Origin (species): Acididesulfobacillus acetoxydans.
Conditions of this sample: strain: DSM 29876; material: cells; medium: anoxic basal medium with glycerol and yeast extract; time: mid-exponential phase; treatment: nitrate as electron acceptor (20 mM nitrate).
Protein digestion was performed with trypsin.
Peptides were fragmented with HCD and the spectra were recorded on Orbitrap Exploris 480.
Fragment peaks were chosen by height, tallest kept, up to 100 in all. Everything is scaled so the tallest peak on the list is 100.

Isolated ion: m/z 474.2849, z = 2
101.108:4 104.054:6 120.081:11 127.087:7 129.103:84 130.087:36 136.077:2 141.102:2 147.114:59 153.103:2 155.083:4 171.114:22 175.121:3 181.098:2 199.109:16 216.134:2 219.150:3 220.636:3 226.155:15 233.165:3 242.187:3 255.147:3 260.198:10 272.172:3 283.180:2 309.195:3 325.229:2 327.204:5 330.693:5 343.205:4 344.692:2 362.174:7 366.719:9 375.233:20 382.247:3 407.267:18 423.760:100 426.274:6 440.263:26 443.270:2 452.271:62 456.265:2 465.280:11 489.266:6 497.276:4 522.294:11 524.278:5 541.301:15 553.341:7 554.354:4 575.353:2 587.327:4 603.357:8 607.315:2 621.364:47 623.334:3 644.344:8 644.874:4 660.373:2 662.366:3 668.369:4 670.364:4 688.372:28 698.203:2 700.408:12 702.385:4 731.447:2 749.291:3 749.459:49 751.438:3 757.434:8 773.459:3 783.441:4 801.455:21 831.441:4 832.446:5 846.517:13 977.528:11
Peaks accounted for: immonium K (101.108), immonium F (120.081), y1-H2O (129.103), y1-NH3 (130.087), y1 (147.114), a2 (171.114), b2-H2O (181.098), b2 (199.109), int(PK) (226.155), y2-H2O (242.187), y2 (260.198), b3-H2O (309.195), b3 (327.204), b6^2+ (344.692), int(VDF) (362.174), y6-NH3^2+ (366.719), y6^2+ (375.233), y3 (407.267), y7^2+ (423.760), b4 (426.274), prec-H2O^2+ (465.280), y4 (522.294), b5-NH3 (524.278), b5 (541.301), y5-H2O (603.357), y5 (621.364), a6 (660.373), b6-H2O (670.364), b6 (688.372), int(PKVDFL) (700.408), y6-H2O (731.447), y6 (749.459), a7 (773.459), b7-H2O (783.441), b7 (801.455), y7 (846.517)
Ranking:
  TPKVDFLK (prob. 99%)
Modified residues: none
Monoisotopic mass: 946.5488 Da
Intensity explained: 73%
Cleavages seen: 7 of 7
From protein: Formate--tetrahydrofolate ligase (fhs, A0A8S0VVP6)
Precursor neutral mass: 946.555 Da